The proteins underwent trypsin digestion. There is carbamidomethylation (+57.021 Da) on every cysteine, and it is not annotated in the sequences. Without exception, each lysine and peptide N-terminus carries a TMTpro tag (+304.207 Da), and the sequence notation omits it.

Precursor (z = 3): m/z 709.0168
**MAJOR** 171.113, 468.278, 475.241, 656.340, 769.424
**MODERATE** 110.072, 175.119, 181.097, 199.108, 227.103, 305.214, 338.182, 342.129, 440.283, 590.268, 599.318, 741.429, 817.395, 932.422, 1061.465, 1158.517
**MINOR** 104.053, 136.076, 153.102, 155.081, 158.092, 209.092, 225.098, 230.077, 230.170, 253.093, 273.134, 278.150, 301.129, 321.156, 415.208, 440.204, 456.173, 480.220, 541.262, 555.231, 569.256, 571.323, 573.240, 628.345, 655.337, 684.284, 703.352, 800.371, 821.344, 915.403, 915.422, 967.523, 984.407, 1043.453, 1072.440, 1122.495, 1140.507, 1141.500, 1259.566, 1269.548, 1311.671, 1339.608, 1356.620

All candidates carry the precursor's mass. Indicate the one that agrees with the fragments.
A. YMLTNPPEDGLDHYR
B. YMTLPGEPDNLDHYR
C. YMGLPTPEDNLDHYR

The answer is C. Matches among the b and y ions: 7 for A, 11 for B and 16 for C.

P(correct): 0.99
What each peak is: 104.053 -> immonium M; 110.072 -> immonium H; 136.076 -> immonium Y; 158.092 -> y1-NH3; 171.113 -> internal GL; 175.119 -> y1; 181.097 -> internal PT-H2O; 199.108 -> internal PT; 209.092 -> internal PE-H2O; 225.098 -> internal DH-CO; 227.103 -> internal PE; 230.077 -> internal DN; 253.093 -> internal DH; 273.134 -> internal HY-CO; 301.129 -> internal HY; 305.214 -> whole tag; 321.156 -> y2-NH3; 338.182 -> y2; 342.129 -> internal PED; 440.283 -> a1; 456.173 -> internal PEDN; 468.278 -> b1; 475.241 -> y3; 480.220 -> internal NLDH; 569.256 -> internal PEDNL; 571.323 -> a2; 573.240 -> y4-NH3; 590.268 -> y4; 599.318 -> b2; 628.345 -> a3; 656.340 -> b3; 684.284 -> internal PEDNLD; 703.352 -> y5; 741.429 -> a4; 769.424 -> b4; 800.371 -> y6-NH3; 817.395 -> y6; 915.403 -> y7-NH3; 932.422 -> y7; 967.523 -> b6; 1043.453 -> y8-H2O; 1061.465 -> y8; 1140.507 -> y9-H2O; 1141.500 -> y9-NH3; 1158.517 -> y9; 1259.566 -> y10; 1356.620 -> y11